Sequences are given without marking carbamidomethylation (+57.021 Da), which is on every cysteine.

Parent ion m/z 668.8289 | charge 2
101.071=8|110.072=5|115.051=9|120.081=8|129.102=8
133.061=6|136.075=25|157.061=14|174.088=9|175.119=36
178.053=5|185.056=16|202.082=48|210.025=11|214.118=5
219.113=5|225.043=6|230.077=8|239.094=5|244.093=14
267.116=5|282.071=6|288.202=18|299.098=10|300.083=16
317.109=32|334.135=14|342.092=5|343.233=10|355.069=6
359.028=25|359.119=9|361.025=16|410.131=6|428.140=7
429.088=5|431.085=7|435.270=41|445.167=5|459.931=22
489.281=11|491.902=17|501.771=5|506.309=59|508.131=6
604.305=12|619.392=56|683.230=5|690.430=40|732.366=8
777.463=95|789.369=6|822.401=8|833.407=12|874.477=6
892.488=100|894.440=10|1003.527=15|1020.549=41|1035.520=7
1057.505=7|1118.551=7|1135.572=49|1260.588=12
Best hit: SNDQDSALAFLR, firm
Modifications: none
Theoretical neutral mass: 1335.6419 Da
Backbone bonds with an ion: 10 of 11
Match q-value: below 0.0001
Taxon: Pseudomonas aeruginosa
Measured neutral mass: 1335.643 Da
Residues the ladder does not order: S1-N2
Peak annotations:
101.071 Q immonium
120.081 F immonium
174.088 a2+
175.119 y1+
185.056 b2-NH3+
202.082 b2+
219.113 int. AF
230.077 int. ND
244.093 int. DQ
288.202 y2+
299.098 b3-H2O+
300.083 b3-NH3+
317.109 b3+
359.119 int. DQD
428.140 b4-NH3+
435.270 y3+
445.167 b4+
489.281 y4-NH3+
501.771 y9-H2O++
506.309 y4+
619.392 y5+
690.430 y6+
777.463 y7+
874.477 y8-H2O+
892.488 y8+
1003.527 y9-NH3+
1020.549 y9+
1118.551 y10-NH3+
1135.572 y10+

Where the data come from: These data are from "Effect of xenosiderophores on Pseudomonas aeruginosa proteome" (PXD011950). The sample analysed here came from Pseudomonas aeruginosa PAO1. Sample conditions: strain: PAO1; material: cell lysate; medium: iron-starvation medium. The digest was prepared with trypsin. For these measurements the instrument was Q Exactive.